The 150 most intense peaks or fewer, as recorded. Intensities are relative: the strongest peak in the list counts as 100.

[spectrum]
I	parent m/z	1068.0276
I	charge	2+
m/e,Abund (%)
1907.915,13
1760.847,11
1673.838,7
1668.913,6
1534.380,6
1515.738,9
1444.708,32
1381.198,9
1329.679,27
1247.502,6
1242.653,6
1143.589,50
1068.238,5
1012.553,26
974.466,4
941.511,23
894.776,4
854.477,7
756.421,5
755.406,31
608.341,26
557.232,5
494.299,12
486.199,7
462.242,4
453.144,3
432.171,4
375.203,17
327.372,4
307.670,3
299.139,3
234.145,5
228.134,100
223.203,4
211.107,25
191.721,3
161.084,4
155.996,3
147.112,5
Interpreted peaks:
y1 147.112
b2-NH3 211.107
b2 228.134
y2 234.145
b3 375.203
b4 462.242
y4 494.299
y5 608.341
y6 755.406
y7 854.477
y8 941.511
b10-H2O 974.466
y9 1012.553
y10 1143.589
y11 1242.653
y12 1329.679
y13 1444.708
y14 1515.738
y16 1673.838
y17 1760.847
y18 1907.915
Peptide matches: {"VQFSGTADSVMASVFNFLSK": "near certain, 99%"}
Modifications: none; Chemical formula: C96H147N23O30S; Matched intensity: 84%; Protein match: Uncharacterized protein (NVIE_013300, A0A060HQW8); Measured neutral mass: 2134.041 Da; Order not fixed by the main ion series: V1-Q2, G5-T6, F17-L18

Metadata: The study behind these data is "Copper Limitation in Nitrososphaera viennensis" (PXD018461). The sample analysed here came from Nitrososphaera viennensis EN76. Sample details: strain: EN76; material: cells; treatment: copper limitation (TETA chelator); time: 13 days; extract: TRIzol protein extract. Peptides were generated by digestion with trypsin. Spectra from Q Exactive Plus. The peak lists were processed by MaxQuant, which moves fragments of known charge to their 1+ m/z.